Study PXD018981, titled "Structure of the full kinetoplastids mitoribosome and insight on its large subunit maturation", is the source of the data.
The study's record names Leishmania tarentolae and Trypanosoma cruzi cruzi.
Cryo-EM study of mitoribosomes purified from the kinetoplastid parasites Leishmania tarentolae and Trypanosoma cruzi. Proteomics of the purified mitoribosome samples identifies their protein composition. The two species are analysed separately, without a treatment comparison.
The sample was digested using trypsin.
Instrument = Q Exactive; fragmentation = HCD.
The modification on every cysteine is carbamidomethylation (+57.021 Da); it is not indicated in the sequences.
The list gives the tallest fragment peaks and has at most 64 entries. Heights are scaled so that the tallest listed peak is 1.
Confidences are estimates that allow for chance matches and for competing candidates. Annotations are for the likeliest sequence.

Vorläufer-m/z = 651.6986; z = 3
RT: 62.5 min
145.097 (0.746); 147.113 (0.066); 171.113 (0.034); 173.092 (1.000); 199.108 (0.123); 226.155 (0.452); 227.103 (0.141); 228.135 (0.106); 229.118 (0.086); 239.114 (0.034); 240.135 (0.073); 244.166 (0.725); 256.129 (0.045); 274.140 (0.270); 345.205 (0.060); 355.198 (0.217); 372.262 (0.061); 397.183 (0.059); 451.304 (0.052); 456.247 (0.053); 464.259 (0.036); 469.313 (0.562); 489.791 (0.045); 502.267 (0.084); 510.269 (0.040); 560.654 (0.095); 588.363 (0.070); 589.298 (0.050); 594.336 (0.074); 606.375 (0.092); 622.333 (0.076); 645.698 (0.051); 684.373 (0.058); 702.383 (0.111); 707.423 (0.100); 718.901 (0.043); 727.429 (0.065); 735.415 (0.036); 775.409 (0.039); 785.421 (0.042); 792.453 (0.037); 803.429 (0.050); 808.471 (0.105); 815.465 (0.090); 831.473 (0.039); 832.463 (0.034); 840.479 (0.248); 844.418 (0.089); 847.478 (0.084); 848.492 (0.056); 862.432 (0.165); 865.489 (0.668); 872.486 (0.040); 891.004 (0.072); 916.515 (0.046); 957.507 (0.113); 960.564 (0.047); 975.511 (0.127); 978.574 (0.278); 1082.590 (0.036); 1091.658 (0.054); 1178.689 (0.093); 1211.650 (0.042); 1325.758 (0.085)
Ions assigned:
147.113 → y(1)
244.166 → y(2)
372.262 → y(3)
469.313 → y(4)
606.375 → y(5)
707.423 → y(6)
808.471 → y(7)
865.489 → y(8)
978.574 → y(9)
489.791 → y(9)^2+
1091.658 → y(10)
1178.689 → y(11)
1325.758 → y(12)
727.429 → y(13)^2+
840.479 → y(15)^2+
560.654 → y(15)^3+
891.004 → y(16)^2+
594.336 → y(16)^3+
173.092 → b(2)
274.140 → b(3)
862.432 → b(8)
975.511 → b(9)
226.155 → y(2)-H2O
451.304 → y(4)-H2O
345.205 → y(6)-H2O^2+
847.478 → y(8)-H2O
960.564 → y(9)-H2O
831.473 → y(15)-H2O^2+
256.129 → b(3)-H2O
844.418 → b(8)-H2O
957.507 → b(9)-H2O
145.097 → a(2)
645.698 → prec-H2O^3+
171.113 → int(LG)
199.108 → int(TP)
227.103 → int(PE)
239.114 → int(TH)
355.198 → int(PEK)
397.183 → int(GTTH)
456.247 → int(TPEK)
464.259 → int(THPK)
502.267 → int(PEKF)
589.298 → int(PEKFS)
702.383 → int(PEKFSI)
Proposed peptides:
#1 TATPEKFSILGTTHPKPK | 99%
Elemental formula: C89H145N23O26
Calculated mass: 1952.0731 Da
Error: +0.4 ppm
Matched intensity: 88%
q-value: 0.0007
Precursor neutral mass: 1952.074 Da
Specificity: one end was not made by the enzyme
Order taken from the database: T1-A2, P4-E5